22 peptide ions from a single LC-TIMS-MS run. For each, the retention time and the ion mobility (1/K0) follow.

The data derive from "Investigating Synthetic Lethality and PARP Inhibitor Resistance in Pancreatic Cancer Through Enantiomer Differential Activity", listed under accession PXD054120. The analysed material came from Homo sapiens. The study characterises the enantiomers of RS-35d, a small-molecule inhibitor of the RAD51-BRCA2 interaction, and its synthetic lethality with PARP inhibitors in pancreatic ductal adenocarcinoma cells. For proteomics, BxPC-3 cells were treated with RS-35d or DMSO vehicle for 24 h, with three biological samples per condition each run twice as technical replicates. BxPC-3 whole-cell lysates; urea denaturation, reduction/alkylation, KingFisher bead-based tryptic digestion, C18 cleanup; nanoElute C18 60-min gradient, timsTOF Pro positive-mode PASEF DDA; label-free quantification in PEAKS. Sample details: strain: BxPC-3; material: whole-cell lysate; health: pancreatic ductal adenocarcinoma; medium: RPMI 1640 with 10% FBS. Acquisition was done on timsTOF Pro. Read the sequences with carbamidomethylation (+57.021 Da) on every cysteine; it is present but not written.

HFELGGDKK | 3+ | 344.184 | 11.5 min | 0.688
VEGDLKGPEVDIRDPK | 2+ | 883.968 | 24.4 min | 1.100
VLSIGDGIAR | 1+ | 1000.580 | 30.3 min | 1.178
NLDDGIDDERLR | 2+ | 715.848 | 25.7 min | 0.997
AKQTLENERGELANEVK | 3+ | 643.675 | 20.2 min | 0.882
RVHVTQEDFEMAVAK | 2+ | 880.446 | 25.8 min | 1.116
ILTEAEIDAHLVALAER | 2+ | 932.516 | 44.9 min | 1.236
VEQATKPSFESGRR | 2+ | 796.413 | 13.5 min | 1.031
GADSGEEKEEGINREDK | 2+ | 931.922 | 7.5 min | 1.102
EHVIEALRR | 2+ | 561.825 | 16.0 min | 0.887
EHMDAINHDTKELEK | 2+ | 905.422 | 17.0 min | 1.077
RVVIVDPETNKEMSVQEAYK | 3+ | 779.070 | 28.5 min | 0.957
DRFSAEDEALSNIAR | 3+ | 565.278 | 36.5 min | 0.812
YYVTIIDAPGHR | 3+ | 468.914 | 30.2 min | 0.806
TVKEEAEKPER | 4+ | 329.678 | 10.3 min | 0.700
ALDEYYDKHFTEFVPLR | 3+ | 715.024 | 40.1 min | 0.926
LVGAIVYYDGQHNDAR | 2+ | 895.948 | 28.9 min | 1.165
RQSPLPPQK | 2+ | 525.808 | 12.0 min | 0.834
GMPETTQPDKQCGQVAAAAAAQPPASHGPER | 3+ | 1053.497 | 23.0 min | 1.183
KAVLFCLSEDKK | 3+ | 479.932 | 23.2 min | 0.790
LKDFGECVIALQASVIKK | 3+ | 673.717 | 38.8 min | 0.960
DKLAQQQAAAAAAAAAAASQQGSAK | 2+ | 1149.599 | 30.2 min | 1.226